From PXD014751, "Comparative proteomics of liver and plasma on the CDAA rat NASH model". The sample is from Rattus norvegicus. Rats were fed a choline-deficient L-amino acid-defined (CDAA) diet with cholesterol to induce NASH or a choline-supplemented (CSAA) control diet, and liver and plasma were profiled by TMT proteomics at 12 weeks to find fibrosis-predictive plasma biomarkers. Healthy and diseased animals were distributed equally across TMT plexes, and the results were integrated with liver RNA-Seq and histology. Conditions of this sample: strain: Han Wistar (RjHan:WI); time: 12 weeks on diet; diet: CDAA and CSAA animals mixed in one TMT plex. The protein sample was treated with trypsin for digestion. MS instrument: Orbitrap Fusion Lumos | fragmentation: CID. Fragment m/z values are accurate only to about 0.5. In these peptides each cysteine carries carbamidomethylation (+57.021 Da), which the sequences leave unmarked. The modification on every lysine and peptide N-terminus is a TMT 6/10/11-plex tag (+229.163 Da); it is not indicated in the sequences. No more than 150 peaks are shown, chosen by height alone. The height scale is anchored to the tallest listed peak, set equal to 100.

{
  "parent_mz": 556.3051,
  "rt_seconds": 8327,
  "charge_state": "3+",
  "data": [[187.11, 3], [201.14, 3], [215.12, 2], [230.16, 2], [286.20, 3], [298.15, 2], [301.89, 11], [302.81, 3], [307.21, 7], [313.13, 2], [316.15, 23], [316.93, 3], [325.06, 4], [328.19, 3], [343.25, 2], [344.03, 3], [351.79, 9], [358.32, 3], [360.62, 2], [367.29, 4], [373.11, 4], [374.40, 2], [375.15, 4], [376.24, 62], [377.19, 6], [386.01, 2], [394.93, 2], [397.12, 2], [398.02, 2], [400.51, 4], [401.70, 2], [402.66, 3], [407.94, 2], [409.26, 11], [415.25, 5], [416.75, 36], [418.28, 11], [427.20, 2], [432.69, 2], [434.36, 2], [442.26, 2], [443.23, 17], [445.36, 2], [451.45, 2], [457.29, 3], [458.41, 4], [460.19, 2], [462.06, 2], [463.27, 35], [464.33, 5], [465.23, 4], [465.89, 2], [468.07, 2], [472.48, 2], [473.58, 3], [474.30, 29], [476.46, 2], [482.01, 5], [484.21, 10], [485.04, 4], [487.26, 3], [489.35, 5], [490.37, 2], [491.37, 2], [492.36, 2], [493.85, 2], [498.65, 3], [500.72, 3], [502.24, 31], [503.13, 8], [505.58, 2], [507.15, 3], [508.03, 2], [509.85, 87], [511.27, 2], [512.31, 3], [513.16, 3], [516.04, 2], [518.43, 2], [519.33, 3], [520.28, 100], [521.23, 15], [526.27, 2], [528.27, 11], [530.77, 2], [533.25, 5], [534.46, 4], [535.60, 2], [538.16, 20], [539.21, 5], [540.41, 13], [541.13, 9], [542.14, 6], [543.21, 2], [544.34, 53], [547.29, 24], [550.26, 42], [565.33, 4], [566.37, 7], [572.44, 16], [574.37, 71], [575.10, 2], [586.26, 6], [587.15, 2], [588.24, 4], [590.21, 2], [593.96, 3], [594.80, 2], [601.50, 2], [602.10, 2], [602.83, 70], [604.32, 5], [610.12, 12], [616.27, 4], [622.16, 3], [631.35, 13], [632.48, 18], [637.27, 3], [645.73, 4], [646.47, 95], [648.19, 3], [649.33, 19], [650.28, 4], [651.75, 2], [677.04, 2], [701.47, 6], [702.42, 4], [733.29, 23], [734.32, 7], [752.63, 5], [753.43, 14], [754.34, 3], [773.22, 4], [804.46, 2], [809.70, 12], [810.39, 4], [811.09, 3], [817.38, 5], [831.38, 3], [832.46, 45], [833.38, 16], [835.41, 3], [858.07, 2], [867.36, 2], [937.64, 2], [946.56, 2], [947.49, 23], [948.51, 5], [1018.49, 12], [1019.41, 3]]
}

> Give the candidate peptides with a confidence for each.
IGGEFVDAEGSK [confident]

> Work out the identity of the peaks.
- y1, 376.24
- y2, 463.27
- y3, 520.28
- y4, 649.33
- y6, 835.41
- y6++, 418.28
- y8++, 541.13
- b1, 343.25
- b3, 457.29
- b4, 586.26
- b5, 733.29
- b6, 832.46
- b6++, 416.75
- b7, 947.49
- b7++, 474.30
- b8, 1018.49
- b8++, 509.85
- b9++, 574.37
- b10++, 602.83
- b11++, 646.47
- y3-H2O, 502.24
- y4-H2O, 631.35
- y6-H2O++, 409.26
- p-H2O+++, 550.26
- y1 13C, 377.19
- y2 13C, 464.33
- y3-H2O 13C, 503.13
- y3 13C, 521.23
- b4 13C, 587.15
- y4 13C, 650.28
- b5 13C, 734.32
- b6 13C, 833.38
- b7 13C, 948.51
- b8 13C, 1019.41

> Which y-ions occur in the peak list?
y1, y2, y3, y4, y6 and y8.

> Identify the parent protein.
Cytosolic 10-formyltetrahydrofolate dehydrogenase (Aldh1l1, P28037), residues 426 to 437.

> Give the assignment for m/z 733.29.
Identity of m/z 733.29: b5 - the first 5 residues (IGGEF), charge 1+.